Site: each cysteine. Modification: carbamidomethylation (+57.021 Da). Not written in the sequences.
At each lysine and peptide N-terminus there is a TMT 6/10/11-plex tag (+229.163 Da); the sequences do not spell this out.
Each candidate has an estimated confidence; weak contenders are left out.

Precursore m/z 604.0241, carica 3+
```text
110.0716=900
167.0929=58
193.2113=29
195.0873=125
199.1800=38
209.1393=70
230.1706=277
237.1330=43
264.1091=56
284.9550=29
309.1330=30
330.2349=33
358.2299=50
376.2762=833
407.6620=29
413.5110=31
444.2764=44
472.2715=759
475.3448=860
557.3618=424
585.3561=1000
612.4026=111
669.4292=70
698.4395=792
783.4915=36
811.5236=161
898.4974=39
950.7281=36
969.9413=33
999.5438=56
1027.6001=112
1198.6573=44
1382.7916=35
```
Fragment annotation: {"376.2762": "y(1) +K", "475.3448": "y(2) +V", "612.4026": "y(3) +H", "669.4292": "y(4) +G", "898.4974": "y(6) +DN", "999.5438": "y(7) +T", "358.2299": "b(2) +GA", "472.2715": "b(3) +N", "585.3561": "b(4) +I", "698.4395": "b(5) +L", "811.5236": "b(6) +L", "1027.6001": "b(8) +TD", "1198.6573": "b(10) +NG", "330.2349": "a(2)", "444.2764": "a(3)", "557.3618": "a(4)", "167.0929": "GH-CO internal", "195.0873": "GH internal", "209.1393": "HV-CO internal", "237.1330": "HV internal", "309.1330": "NGH internal", "110.0716": "immonium H", "230.1706": "cleaved tag"}
Likeliest peptide: GANILLTDNGHVK (99%)
PTMs: only the fixed ones; Theoretical neutral mass: 1809.0514 Da; Precursor error: -0.5 ppm; Matched intensity: 95%; Residues whose order the peaks leave open: G1-A2

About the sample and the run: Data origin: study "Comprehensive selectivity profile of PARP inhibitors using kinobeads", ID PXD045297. The sample analysed here came from Homo sapiens. The sample: material: lysate mix of HEK293, K-562, HepG2 cells and placenta; method: kinobeads pull-down, TMT labelled. The digest was prepared with trypsin.